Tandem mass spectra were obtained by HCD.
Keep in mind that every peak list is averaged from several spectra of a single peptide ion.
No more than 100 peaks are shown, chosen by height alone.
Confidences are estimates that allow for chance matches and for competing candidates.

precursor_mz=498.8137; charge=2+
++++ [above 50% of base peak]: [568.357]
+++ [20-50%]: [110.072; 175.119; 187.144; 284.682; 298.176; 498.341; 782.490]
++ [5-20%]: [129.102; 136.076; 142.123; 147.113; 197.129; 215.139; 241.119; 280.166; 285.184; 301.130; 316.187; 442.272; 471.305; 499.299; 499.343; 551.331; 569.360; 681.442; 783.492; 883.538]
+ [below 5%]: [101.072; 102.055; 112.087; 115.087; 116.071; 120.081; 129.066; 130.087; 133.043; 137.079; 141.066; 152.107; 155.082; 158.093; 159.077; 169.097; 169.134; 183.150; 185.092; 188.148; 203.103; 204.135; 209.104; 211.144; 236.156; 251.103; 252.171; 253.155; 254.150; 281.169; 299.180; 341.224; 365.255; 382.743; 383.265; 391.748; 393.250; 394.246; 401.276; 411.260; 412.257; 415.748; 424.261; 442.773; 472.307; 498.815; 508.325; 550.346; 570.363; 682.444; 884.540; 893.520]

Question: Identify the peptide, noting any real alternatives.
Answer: ITTLPPAKR, near certain

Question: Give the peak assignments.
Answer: 175.119 (y1) | 471.305 (y4) | 236.156 (y4++) | 568.357 (y5) | 284.682 (y5++) | 681.442 (y6) | 341.224 (y6++) | 782.490 (y7) | 391.748 (y7++) | 883.538 (y8) | 442.272 (y8++) | 215.139 (b2) | 316.187 (b3) | 158.093 (y1-NH3) | 551.331 (y5-NH3) | 382.743 (y7-H2O++) | 197.129 (b2-H2O) | 298.176 (b3-H2O) | 411.260 (b4-H2O) | 187.144 (a2) | 498.815 (precursor++) | 169.097 (internal PA) | 183.150 (internal LP-CO) | 185.092 (internal TT-H2O) | 203.103 (internal TT) | 211.144 (internal LP) | 394.246 (internal PPAK) | 112.087 (imm(R-NH3)) | 188.148 (a2 iso1) | 285.184 (y5++ iso1) | 299.180 (b3-H2O iso1) | 412.257 (b4-H2O iso1) | 442.773 (y8++ iso1) | 472.307 (y4 iso1) | 569.360 (y5 iso1) | 570.363 (y5 iso2) | 682.444 (y6 iso1) | 783.492 (y7 iso1) | 884.540 (y8 iso1)

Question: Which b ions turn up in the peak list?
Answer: b2 and b3.

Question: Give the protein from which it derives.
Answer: Fumarate reductase flavoprotein subunit (frdA, P00363), residues 571 to 579.